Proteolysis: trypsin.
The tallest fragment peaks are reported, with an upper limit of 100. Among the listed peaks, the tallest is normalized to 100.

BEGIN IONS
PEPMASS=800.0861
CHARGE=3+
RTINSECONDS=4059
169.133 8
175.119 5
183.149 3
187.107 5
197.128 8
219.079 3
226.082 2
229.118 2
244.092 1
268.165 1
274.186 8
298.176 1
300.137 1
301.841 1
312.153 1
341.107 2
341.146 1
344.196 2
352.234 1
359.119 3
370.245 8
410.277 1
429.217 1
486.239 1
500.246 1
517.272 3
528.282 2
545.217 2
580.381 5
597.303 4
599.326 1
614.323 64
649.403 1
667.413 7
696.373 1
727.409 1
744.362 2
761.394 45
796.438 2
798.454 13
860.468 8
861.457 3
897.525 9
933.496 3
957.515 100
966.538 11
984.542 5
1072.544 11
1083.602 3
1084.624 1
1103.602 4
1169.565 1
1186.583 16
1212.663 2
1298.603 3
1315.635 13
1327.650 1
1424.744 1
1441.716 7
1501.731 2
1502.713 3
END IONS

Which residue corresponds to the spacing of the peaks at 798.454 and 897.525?
The gap amounts to 99.071; the matching residue is valine (V) at residue mass 99.068.

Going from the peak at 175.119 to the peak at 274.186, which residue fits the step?
A difference of 99.067 is observed; it matches valine (V), residue mass 99.068.

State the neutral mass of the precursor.
Evaluating 3 × (m/z − 1.00728) gives 2397.236 Da.

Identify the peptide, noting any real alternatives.
GLKAPISMVSVENDPVFPNEVR
Confidence: 0.99
Other contenders: -

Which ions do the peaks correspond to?
y1 +R at 175.119; y2 +V at 274.186; y4 +NE at 517.272; y5 +P at 614.323; y6 +F at 761.394; y7 +V at 860.468; y8 +P at 957.515; y9 +D at 1072.544; y10 +N at 1186.583; y11 +E at 1315.635; y13 +SV at 1501.731; b4 at 370.245; b6 +PI at 580.381; b7 +S at 667.413; b8 +M at 798.454; b9 +V at 897.525; b10 +S at 984.542; b12 +VE at 1212.663; y4-17 at 500.246; y5-17 at 597.303; y6-17 at 744.362; y10-17 at 1169.565; y11-17 at 1298.603; b4-18 at 352.234; b7-18 at 649.403; b10-18 at 966.538; int(PV-28) at 169.133; int(VS) at 187.107; int(PV) at 197.128; int(SM) at 219.079; int(EN-18) at 226.082; int(VE) at 229.118; int(EN) at 244.092; int(PIS) at 298.176; int(DPV) at 312.153; int(END-18) at 341.107; int(PNE) at 341.146; int(PVF) at 344.196; int(END) at 359.119; int(LKAP) at 410.277; int(PISM) at 429.217; int(PISMV) at 528.282

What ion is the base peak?
Assignment for m/z 957.515: y8, i.e. the last 8 residues (PVFPNEVR), charge 1+.

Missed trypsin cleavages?
Yes, 1: after K3.